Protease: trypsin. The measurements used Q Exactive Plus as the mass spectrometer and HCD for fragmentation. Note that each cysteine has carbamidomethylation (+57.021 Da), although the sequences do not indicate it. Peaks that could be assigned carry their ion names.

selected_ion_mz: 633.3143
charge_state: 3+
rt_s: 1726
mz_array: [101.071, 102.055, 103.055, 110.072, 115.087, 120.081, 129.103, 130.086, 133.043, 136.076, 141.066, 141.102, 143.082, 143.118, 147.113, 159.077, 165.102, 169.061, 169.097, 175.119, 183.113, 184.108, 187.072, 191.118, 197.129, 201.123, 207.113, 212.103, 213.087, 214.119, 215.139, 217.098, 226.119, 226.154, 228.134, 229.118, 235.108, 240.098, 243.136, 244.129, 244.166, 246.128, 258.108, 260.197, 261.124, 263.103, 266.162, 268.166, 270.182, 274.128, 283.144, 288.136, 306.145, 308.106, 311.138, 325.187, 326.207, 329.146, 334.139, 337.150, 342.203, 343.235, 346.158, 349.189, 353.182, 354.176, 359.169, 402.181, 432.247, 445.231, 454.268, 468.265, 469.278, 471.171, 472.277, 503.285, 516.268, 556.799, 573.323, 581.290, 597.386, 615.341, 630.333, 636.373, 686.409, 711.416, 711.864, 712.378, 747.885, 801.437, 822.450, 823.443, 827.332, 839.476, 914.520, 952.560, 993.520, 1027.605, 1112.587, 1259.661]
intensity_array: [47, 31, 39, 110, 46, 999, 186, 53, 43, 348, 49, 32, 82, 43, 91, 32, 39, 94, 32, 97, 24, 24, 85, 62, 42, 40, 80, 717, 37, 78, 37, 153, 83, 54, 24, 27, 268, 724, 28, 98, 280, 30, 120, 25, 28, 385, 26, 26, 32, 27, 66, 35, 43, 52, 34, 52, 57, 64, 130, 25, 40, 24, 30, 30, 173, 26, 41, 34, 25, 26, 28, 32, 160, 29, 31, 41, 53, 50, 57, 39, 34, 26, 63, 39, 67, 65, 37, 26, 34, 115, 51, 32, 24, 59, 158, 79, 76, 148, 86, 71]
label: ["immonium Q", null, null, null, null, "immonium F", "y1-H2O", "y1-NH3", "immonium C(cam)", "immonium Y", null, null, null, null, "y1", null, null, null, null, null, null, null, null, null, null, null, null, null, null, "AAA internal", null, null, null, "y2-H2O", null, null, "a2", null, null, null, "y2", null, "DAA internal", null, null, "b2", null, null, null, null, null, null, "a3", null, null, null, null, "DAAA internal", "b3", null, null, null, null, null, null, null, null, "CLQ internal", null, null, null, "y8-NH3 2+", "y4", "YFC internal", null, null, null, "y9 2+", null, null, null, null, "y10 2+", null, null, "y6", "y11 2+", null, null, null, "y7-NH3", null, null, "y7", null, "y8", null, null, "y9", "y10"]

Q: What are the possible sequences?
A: FDAAAYFCLQNKPQPK
Confidence: very high, 99%

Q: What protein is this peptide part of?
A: Lipoprotein (EDE11_11621, A0ABY2CMS0, Methylomonas methanica), residues 121 to 136; number of other genes with the same peptide: 3.